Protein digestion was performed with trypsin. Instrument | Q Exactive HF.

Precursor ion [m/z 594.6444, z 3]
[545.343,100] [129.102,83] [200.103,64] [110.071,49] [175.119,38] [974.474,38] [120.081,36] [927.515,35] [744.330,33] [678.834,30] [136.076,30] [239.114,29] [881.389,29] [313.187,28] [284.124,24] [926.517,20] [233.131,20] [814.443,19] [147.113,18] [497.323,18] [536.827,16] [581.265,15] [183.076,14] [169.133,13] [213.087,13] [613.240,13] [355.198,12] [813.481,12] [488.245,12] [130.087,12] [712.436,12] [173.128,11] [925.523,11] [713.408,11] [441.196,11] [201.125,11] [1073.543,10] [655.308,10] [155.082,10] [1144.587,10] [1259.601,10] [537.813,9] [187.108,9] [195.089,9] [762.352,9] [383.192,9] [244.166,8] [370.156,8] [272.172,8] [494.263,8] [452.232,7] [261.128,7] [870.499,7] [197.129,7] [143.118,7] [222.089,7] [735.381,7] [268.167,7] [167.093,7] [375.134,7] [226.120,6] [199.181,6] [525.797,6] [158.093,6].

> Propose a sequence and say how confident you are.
{"AQLLPDAVC[Carbamidomethyl]TSEPKPR": 0.99}

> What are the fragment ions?
b2 200.103, y1 175.119, y8 974.474, y12 2+ 678.834, b3 313.187, int. PDA 284.124, y7 814.443, y4 497.323, b2-NH3 183.076, int. EPK 355.198, y9 1073.543, y10 1144.587, y11 1259.601, int. PDAV 383.192, y2 272.172, y13 2+ 735.381, y1-NH3 158.093

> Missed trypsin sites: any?
Zero.

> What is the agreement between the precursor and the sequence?
Expected m/z 594.6453; deviation -1.6 ppm.

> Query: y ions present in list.
y1, y2, y4, y7, y8, y9, y10, y11, y12 and y13.